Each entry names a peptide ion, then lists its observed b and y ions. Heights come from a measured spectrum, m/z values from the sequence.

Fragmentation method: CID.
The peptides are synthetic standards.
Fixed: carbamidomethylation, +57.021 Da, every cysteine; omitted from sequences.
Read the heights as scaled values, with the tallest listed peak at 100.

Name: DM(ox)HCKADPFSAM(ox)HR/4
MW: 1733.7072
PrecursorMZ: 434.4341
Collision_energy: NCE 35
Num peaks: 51
175.119 18 y1
177.422 2 y4+++
200.568 7 b3++
206.432 1 y5+++
230.090 12 b5+++
230.110 12 y3++
255.455 2 y6+++
263.070 10 b2
265.629 9 y4++
280.583 2 b4++
287.806 22 y7+++
292.111 4 b7+++
309.145 21 y5++
312.178 39 y2
324.462 5 b8+++
326.148 6 y8+++
344.631 14 b5++
349.827 4 y9+++
380.149 34 b6++
392.526 26 y10+++
400.129 34 b3
402.495 44 b10+++
426.174 100 b11+++
431.205 1 y7++
437.663 10 b7++
445.869 23 y11+++
459.213 47 y3
475.186 14 b12+++
486.189 56 b8++
488.719 28 y8++
491.556 42 y12+++
520.872 24 b13+++
524.237 19 y9++
530.250 45 y4
540.567 9 y13+++
559.723 75 b9++
560.159 75 b4
588.285 7 y10++
603.239 18 b10++
617.282 75 y5
638.758 22 b11++
668.300 3 y11++
688.254 5 b5
712.276 4 b12++
759.291 2 b6
764.351 7 y6
780.805 1 b13++
810.347 1 y13++
861.404 2 y7
874.318 4 b7
976.431 1 y8

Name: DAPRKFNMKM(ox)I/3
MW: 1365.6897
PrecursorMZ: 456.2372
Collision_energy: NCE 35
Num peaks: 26
132.102 1 y1
187.071 8 b2
204.120 1 y3++
220.616 1 b4++
279.137 5 y2
284.124 1 b3
358.198 6 b6++
400.196 8 y6++
407.232 9 y3
415.219 3 b7++
440.225 1 b4
480.740 1 b8++
538.273 12 y4
542.294 2 y8++
544.787 31 b9++
568.320 9 b5
590.820 100 y9++
618.305 23 b10++
626.339 5 y10++
652.316 5 y5
715.389 1 b6
799.384 1 y6
829.432 1 b7
927.479 1 y7
960.472 1 b8
1088.567 1 b9

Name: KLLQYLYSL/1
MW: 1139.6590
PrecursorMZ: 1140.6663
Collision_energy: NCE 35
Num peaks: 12
355.270 2 b3
382.197 1 y3
483.329 3 b4
495.281 1 y4
646.392 13 b5
658.345 1 y5
759.476 41 b6
786.403 3 y6
899.487 2 y7
922.540 100 b7
1009.572 64 b8
1012.571 1 y8

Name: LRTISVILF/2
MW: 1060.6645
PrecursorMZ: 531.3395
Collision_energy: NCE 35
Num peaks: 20
166.086 10 y1
270.192 1 b2
279.170 26 y2
286.182 1 b5++
335.716 1 b6++
371.240 2 b3
392.254 36 y3
392.258 36 b7++
448.800 100 b8++
474.797 1 y8++
484.324 3 b4
491.323 1 y4
571.356 1 b5
578.355 1 y5
670.425 18 b6
691.439 2 y6
783.509 70 b7
792.487 1 y7
896.593 35 b8
948.588 1 y8

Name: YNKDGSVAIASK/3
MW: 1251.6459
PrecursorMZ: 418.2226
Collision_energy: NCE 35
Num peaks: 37
136.074 11 Y immonium
147.113 3 y1
153.095 1 y3++
203.608 1 b3++
209.637 7 y4++
234.145 17 y2
245.155 11 y5++
261.121 3 b4++
278.114 8 b2
289.632 1 b5++
294.689 13 y6++
305.182 38 y3
333.148 4 b6++
338.205 1 y7++
366.716 1 y8++
382.682 23 b7++
418.201 1 b8++
418.266 1 y4
424.230 1 y9++
474.743 3 b9++
488.277 32 y10++
489.303 100 y5
510.261 3 b10++
521.235 2 b4
545.299 40 y11++
553.777 1 b11++
578.257 3 b5
588.372 9 y6
665.289 11 b6
675.404 1 y7
732.425 1 y8
764.357 9 b7
835.394 6 b8
847.452 1 y9
948.479 1 b9
975.547 1 y10
1019.516 1 b10